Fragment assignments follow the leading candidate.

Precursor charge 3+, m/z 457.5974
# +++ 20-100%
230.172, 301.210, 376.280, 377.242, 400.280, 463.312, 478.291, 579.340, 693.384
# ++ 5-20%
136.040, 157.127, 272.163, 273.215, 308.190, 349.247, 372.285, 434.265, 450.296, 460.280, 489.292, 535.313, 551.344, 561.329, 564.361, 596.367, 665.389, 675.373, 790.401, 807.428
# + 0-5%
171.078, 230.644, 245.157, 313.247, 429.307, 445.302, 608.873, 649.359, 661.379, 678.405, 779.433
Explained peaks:
- y1 +K[TMT6plex], 376.280
- y2 +S, 463.312
- y3 +T, 564.361
- y4 +N, 678.405
- b1 +[TMT6plex]-F, 377.242
- b2 +T, 478.291
- b3 +T, 579.340
- b4 +N, 693.384
- b5 +N, 807.428
- y2-H2O, 445.302
- y4-NH3, 661.379
- b2-H2O, 460.280
- b3-H2O, 561.329
- b4-H2O, 675.373
- b5-NH3, 790.401
- a1, 349.247
- a2, 450.296
- a3, 551.344
- a4, 665.389
- a5, 779.433
- whole tag, 230.172
Peptide call: [TMT6plex]-FTTNNTSK[TMT6plex]
Probability: 99%
Modified residues: a TMT 6/10/11-plex tag on the N-terminus and a TMT 6/10/11-plex tag on K8; Molecular formula: C54[13C]8H101N13[15N]2O19; Calculated monoisotopic mass: 1369.7607 Da; Precursor mass error: +7.0 ppm; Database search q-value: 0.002; Protein: Nucleotide sugar dehydrogenase (Dhaf_4504, B8FWK7)

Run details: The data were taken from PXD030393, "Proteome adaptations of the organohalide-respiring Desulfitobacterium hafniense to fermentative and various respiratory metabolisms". Taxonomy: Desulfitobacterium hafniense DCB-2. Sample details: strain: DCB-2; material: cells; extract: OFF-Gel peptide fraction; fraction: 12. Proteins were cut into peptides with trypsin. These are HCD spectra acquired on Orbitrap Fusion Lumos.